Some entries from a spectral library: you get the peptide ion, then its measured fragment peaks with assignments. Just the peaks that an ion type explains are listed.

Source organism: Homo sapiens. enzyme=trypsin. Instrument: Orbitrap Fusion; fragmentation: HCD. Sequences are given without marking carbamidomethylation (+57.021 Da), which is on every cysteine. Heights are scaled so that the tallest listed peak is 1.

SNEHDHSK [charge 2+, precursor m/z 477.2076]
129.102;0.97 = y1-H2O
130.086;0.27 = y1-NH3
147.112;0.65 = y1
202.082;0.91 = b2
225.098;0.66 = int HS
234.145;0.96 = y2
253.093;0.96 = int HD
267.109;0.38 = int EH
353.192;0.49 = y3-H2O
367.668;0.67 = y6-H2O++
371.204;1.00 = y3
468.206;0.81 = p-H2O++
486.231;0.53 = y4
583.213;0.55 = b5
623.293;0.93 = y5
Estimated confidence: near certain, 99%

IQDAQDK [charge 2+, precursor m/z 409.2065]
129.102;0.75 = y1-H2O
130.087;0.30 = y1-NH3
147.113;0.46 = y1
159.077;0.22 = int DA-CO
187.070;0.16 = int DA
200.103;0.17 = int AQ
225.123;0.16 = b2-NH3
242.150;0.09 = b2
244.093;0.52 = int QD
244.129;0.13 = y2-H2O
262.139;0.94 = y2
315.130;0.55 = int QDA
343.658;0.10 = y6-H2O++
372.189;0.40 = y3-H2O
373.171;0.77 = y3-NH3
390.200;0.25 = y3
430.158;0.11 = int DAQD
444.210;0.08 = y4-NH3
461.236;0.95 = y4
559.237;0.09 = y5-NH3
576.263;0.84 = y5
686.310;0.32 = y6-H2O
687.296;1.00 = y6-NH3
704.325;0.39 = y6
Estimated confidence: near certain, 99%

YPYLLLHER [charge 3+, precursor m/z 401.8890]
136.076;1.00 = imm. Y
158.092;0.04 = y1-NH3
175.119;0.28 = y1
199.180;0.10 = int LL-CO
221.114;0.04 = y3++
223.154;0.04 = int LH-CO
227.176;0.05 = int LL
233.129;0.36 = a2
249.160;0.19 = int YL-CO
251.150;0.05 = int LH
261.123;0.22 = b2
267.108;0.04 = int HE
277.156;0.08 = int YL
304.161;0.08 = y2
334.196;0.05 = y5++
374.207;0.11 = int PYL
424.195;0.08 = y3-NH3
441.221;0.20 = y3
554.304;0.27 = y4
667.388;0.39 = y5
780.471;0.24 = y6
943.536;0.11 = y7
Estimated confidence: near certain, 99%

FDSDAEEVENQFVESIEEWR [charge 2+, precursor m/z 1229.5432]
120.081;0.82 = imm. F
159.091;0.30 = imm. W
175.119;0.27 = y1
201.089;0.12 = int AE
235.105;0.11 = a2
263.104;0.16 = b2
274.103;0.12 = int SDA
361.198;0.46 = y2
389.132;0.14 = int DSDA
465.162;0.14 = b4
490.243;0.23 = y3
508.207;0.12 = a5
536.198;0.11 = b5
619.285;0.39 = y4
665.242;0.21 = b6
732.369;0.16 = y5
794.279;0.22 = b7
819.405;0.83 = y6
893.353;0.14 = b8
948.439;1.00 = y7
1047.513;0.56 = y8
1194.583;0.67 = y9
1436.688;0.40 = y11
1565.725;0.52 = y12
Estimated confidence: near certain, 99%

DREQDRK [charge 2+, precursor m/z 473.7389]
129.102;1.00 = y1-H2O
130.086;0.37 = y1-NH3
147.113;0.44 = y1
255.108;0.44 = b2-NH3
303.213;0.30 = y2
400.689;0.28 = b6++
401.179;0.51 = b3
407.718;0.20 = y6-NH3++
416.228;0.39 = y6++
464.737;0.42 = p-H2O++
465.229;0.70 = p-NH3++
546.300;0.28 = y4
644.265;0.85 = b5
675.346;0.31 = y5
Estimated confidence: near certain, 99%